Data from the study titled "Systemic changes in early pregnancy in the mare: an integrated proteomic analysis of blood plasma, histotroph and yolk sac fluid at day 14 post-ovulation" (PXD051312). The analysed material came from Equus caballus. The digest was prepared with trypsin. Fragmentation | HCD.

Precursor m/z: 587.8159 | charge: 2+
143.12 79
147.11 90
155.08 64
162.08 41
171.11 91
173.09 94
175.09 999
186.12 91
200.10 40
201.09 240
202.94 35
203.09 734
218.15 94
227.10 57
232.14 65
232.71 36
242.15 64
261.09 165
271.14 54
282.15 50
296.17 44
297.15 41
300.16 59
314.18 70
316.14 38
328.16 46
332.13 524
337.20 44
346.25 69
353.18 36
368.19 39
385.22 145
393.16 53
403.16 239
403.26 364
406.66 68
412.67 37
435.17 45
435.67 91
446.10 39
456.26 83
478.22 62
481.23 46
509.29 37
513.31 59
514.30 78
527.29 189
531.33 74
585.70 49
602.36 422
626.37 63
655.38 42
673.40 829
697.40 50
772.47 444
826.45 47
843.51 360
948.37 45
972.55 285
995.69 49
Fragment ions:
* 147.11 = y1 +K
* 218.15 = y2 +A
* 346.25 = y3 +K
* 403.26 = y4 +G
* 531.33 = y5 +Q
* 602.36 = y6 +A
* 673.40 = y7 +A
* 337.20 = y7²⁺
* 772.47 = y8 +V
* 843.51 = y9 +A
* 972.55 = y10 +E
* 203.09 = b2 +AM
* 332.13 = b3 +E
* 403.16 = b4 +A
* 514.30 = y5-NH3
* 175.09 = a2
* 143.12 = internal AV-CO
* 171.11 = internal AV
* 173.09 = internal EA-CO
* 186.12 = internal GK
* 200.10 = internal AQ
* 201.09 = internal EA
* 242.15 = internal AVA
* 261.09 = internal ME
* 271.14 = internal AAQ
* 282.15 = internal EAV-H2O
* 300.16 = internal EAV
* 314.18 = internal QGK
* 328.16 = internal AAQG
* 385.22 = internal AQGK
Potential peptides: {"AMEAVAAQGKAK": "99%"}
Molecular formula: C49H87N15O16S; Theoretical neutral mass: 1173.6176 Da; Backbone bonds with an ion: 10 of 11; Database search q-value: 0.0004; Measured neutral mass: 1173.617 Da